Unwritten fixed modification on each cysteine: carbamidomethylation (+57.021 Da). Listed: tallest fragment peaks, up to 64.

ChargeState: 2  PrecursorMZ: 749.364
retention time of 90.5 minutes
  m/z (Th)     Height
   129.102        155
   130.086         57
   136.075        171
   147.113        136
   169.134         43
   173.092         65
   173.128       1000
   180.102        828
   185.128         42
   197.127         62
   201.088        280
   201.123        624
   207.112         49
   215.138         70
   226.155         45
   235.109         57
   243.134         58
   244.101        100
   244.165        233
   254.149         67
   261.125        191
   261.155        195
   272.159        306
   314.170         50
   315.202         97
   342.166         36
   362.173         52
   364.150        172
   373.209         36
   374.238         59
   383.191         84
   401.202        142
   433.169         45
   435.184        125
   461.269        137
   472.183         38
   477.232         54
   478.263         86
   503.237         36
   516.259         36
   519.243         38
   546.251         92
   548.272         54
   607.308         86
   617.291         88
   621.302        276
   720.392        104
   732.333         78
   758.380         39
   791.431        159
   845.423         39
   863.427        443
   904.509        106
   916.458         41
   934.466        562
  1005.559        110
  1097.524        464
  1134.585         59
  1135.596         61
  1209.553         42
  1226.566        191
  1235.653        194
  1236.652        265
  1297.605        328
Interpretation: SIAEYAIECSLNK
Match probability: 99%
Alternative assignments: none in contention
Calculated monoisotopic mass: 1496.7181 Da | Explained intensity: 70% | Bond coverage: 10 of 12 | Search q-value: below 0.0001 | From protein: FAD dependent acyl-CoA dehydrogenase (BATR1942_14330, A0ABN3ZFG1) | Location: 350-362 | Species: Bacillus atrophaeus | Neutral mass: 1496.713 Da
Peak labels: y1 = 147.113 | y2 = 261.155 | y3 = 374.238 | y4 = 461.269 | y5 = 621.302 | y7 = 863.427 | y8 = 934.466 | y9 = 1097.524 | y10 = 1226.566 | y11 = 1297.605 | b2 = 201.123 | b3 = 272.159 | b4 = 401.202 | y1-H2O = 129.102 | y1-NH3 = 130.086 | y6-H2O = 732.333 | y7-H2O = 845.423 | y8-H2O = 916.458 | y10-NH3 = 1209.553 | b3-H2O = 254.149 | b4-H2O = 383.191 | b5-H2O = 546.251 | b6-H2O = 617.291 | a2 = 173.128 | a3 = 244.165 | a4 = 373.209 | int AE-CO = 173.092 | int IA = 185.128 | int AE = 201.088 | int YA-CO = 207.112 | int IE-CO = 215.138 | int YA = 235.109 | int IE = 243.134 | int IAE = 314.170 | int AEY = 364.150 | int AEYA = 435.184 | int IAEY = 477.232 | Y immonium = 136.075
Probably mixed in: LM[+15.9949]TETLALEYAPK (2+, m/z 748.39): b2 = 261.125 | y3 = 315.202 | b3 = 362.173 | y4 = 478.263 | y5 = 607.308 | y6 = 720.392 | y7 = 791.431 | y8 = 904.509 | y9 = 1005.559 | y11 = 1235.653

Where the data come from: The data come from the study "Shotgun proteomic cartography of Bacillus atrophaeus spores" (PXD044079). Material from Bacillus atrophaeus ATCC 9372 was analysed. Sample details: strain: ATCC 9372; material: spores; extract: SDS-PAGE single band, trypsin digest. Enzyme: trypsin. The data come from Q Exactive HF.